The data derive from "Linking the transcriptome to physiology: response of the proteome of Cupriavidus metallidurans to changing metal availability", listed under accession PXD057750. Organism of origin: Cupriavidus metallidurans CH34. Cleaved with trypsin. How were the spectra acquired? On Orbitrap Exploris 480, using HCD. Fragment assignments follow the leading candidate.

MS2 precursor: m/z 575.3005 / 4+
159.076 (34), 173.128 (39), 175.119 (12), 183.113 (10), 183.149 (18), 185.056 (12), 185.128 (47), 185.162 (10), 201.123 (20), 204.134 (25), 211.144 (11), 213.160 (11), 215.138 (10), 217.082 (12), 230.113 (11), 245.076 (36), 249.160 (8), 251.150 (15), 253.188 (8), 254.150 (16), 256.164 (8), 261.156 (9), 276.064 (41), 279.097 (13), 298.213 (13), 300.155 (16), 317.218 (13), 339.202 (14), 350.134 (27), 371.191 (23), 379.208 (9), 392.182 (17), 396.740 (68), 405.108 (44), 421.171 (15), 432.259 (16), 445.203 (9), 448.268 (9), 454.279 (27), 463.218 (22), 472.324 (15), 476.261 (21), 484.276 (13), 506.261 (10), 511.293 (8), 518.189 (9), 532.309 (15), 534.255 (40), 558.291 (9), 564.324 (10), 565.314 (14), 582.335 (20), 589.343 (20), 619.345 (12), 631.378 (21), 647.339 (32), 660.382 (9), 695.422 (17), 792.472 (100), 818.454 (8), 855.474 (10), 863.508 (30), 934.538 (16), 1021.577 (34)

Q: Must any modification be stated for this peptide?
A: Reportable modification: yes; carbamidomethylation on C8.

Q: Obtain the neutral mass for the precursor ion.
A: In daltons, 2297.173, from (m/z − 1.00728) × 4.

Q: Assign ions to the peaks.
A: b2 185.128, y2 204.134, internal SAA 230.113, b3 298.213, internal DAI 300.155, y3 317.218, internal PIQ 339.202, internal YDA 350.134, internal IQH 379.208, internal IYD 392.182, y7(2+) 396.740, internal C(cam)DE 405.108, y8(2+) 432.259, y4 454.279, internal AIYD 463.218, internal PIQH 476.261, y10(2+) 511.293, internal IC(cam)DE 518.189, b5-18 558.291, y5-17 565.314, y5 582.335, internal PIQHI 589.343, a6 619.345, b6 647.339, y6 695.422, y7 792.472, y8 863.508, y9 934.538, y10 1021.577

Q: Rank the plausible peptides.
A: IAIYDAIC(cam)DELSAAPIQHIGK
Confidence: secure

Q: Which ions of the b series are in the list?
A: b2, b3 and b6.

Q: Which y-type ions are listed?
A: y2, y3, y4, y5, y6, y7, y8, y9 and y10.

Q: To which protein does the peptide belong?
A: RNA-binding protein, containing KH domain (Rmet_2190, Q1LLA7), residues 63 to 83.

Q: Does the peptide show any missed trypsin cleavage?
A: The peptide contains none.